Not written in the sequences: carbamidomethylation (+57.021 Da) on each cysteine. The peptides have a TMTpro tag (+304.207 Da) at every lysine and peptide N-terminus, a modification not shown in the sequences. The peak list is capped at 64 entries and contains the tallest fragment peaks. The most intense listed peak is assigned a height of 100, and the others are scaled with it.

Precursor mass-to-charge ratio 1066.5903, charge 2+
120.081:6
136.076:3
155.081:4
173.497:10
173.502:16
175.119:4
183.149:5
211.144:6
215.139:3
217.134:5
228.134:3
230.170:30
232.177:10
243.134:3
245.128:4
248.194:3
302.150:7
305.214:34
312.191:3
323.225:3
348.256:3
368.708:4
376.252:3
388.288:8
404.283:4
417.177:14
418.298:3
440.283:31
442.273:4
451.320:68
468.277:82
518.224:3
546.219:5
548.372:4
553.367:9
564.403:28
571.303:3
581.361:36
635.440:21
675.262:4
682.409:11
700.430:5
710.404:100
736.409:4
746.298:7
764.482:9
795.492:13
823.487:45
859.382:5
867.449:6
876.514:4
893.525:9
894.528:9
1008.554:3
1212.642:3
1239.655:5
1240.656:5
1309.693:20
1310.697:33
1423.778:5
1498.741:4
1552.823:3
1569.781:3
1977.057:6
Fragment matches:
- y1 +K, 451.320
- y2 +L, 564.403
- y3 +A, 635.440
- y4 +E, 764.482
- y5 +E, 893.525
- y6 +D, 1008.554
- y8 +FG, 1212.642
- y9 +P, 1309.693
- b1 +Y, 468.277
- b2 +I, 581.361
- b3 +E, 710.404
- b4 +L, 823.487
- b8, 1239.655
- a1, 440.283
- a2, 553.367
- a3, 682.409
- a4, 795.492
- LP-CO internal, 183.149
- LP internal, 211.144
- IE-CO internal, 215.139
- PF-CO internal, 217.134
- IE internal, 243.134
- PF internal, 245.128
- PFG internal, 302.150
- PFGD internal, 417.177
- PFGDE internal, 546.219
- PFGDEE internal, 675.262
- imm F, 120.081
- imm Y, 136.076
- intact tag, 305.214
- y5 M+1, 894.528
- b8 M+1, 1240.656
Best match: YIELPFGDEEALK
Estimated probability: 99%
PTMs: only the fixed ones; Calculated mass: 2131.1698 Da; Share of listed intensity explained: 74%; Source protein: Cathepsin S (Ctss, Q02765); Organism: Rattus norvegicus; Measured neutral mass: 2131.166 Da

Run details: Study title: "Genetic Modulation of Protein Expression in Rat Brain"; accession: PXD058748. Organism(s): Rattus norvegicus. Recorded for this sample: material: whole brain. Protein digestion was performed with trypsin. MS2 spectra: HCD, acquired on Orbitrap Fusion.